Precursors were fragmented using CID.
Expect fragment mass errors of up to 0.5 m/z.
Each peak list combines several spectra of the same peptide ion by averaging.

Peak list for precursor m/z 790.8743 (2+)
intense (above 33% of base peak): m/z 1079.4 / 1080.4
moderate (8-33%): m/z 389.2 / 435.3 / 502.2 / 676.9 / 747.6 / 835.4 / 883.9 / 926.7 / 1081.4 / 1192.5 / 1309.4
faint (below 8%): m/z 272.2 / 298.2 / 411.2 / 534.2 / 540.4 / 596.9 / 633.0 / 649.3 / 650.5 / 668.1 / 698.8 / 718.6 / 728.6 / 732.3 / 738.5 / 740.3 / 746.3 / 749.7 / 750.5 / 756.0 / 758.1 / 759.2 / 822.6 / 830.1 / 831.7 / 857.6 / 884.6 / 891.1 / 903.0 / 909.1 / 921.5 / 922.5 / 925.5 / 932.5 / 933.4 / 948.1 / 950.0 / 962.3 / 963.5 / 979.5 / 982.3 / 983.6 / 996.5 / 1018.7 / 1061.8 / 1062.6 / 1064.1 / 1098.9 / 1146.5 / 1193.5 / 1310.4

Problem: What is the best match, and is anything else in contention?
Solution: {"DLC(cam)LPFGEDVYPR": "99%"}

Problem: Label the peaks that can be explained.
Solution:
| m/z | ion |
|---|---|
| 272.2 | y2 |
| 389.2 | b3 |
| 435.3 | y3 |
| 502.2 | b4 |
| 534.2 | y4 |
| 540.4 | y9^2 |
| 596.9 | y10^2 |
| 649.3 | y5 |
| 676.9 | y11^2 |
| 746.3 | b6 |
| 835.4 | y7 |
| 932.5 | b8 |
| 933.4 | b8 iso1 |
| 982.3 | y8 |
| 1062.6 | y9-17 |
| 1079.4 | y9 |
| 1080.4 | y9 iso1 |
| 1146.5 | b10 |
| 1192.5 | y10 |
| 1193.5 | y10 iso1 |
| 1309.4 | b11 |
| 1310.4 | b11 iso1 |

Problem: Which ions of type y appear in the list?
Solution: y2, y3, y4, y5, y7, y8, y9, y10 and y11.